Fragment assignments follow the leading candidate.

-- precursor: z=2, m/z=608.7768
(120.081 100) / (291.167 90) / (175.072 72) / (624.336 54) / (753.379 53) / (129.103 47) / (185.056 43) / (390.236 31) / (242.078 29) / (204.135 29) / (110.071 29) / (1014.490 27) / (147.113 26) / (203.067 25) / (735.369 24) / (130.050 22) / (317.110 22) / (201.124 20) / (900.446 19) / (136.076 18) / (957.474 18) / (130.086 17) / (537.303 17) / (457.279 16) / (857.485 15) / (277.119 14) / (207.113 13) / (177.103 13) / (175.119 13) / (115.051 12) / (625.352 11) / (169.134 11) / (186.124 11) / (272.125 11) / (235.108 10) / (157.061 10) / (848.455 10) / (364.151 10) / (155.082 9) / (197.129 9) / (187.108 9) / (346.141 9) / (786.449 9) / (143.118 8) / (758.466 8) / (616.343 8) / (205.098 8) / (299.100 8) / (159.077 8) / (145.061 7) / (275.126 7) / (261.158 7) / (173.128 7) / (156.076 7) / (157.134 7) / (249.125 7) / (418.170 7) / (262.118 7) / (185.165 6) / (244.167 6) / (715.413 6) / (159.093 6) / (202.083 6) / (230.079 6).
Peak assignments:
y1 +K: 147.113
y2 +G: 204.135
y3 +S: 291.167
y4 +V: 390.236
y5 +F: 537.303
y6 +S: 624.336
y7 +E: 753.379
y8 +F: 900.446
y9 +G: 957.474
y10 +G: 1014.490
b2 +DS: 203.067
b4 +GG: 317.110
y1-H2O: 129.103
y1-NH3: 130.086
y2-H2O: 186.124
y2-NH3: 187.108
y7-H2O: 735.369
b2-H2O: 185.056
b3-H2O: 242.078
b4-H2O: 299.100
a2: 175.072
int. GG: 115.051
int. SG: 145.061
int. GF-CO: 177.103
int. SGG: 202.083
int. GF: 205.098
int. SF-CO: 207.113
int. SF: 235.108
int. FE-CO: 249.125
int. GGF: 262.118
int. FE: 277.119
int. FES-H2O: 346.141
int. FES: 364.151
immonium F: 120.081
Candidates, best first: {"DSGGFESFVSGK": "99%"}
Elemental formula: C53H77N13O20; Matched intensity: 74%; Backbone bonds with an ion: 10 of 11; Measured neutral mass: 1215.539 Da

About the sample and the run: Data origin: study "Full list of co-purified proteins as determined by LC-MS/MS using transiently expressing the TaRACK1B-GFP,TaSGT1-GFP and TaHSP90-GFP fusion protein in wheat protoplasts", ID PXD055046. The biological material was derived from Triticum aestivum. The sample: material: protoplasts; genotype: transient expression of TaSGT1-GFP; treatment: bait TaSGT1-GFP; time: 16 h after transfection; extract: immunoprecipitation eluate. Protein digestion was performed with trypsin. Peptides were fragmented with HCD.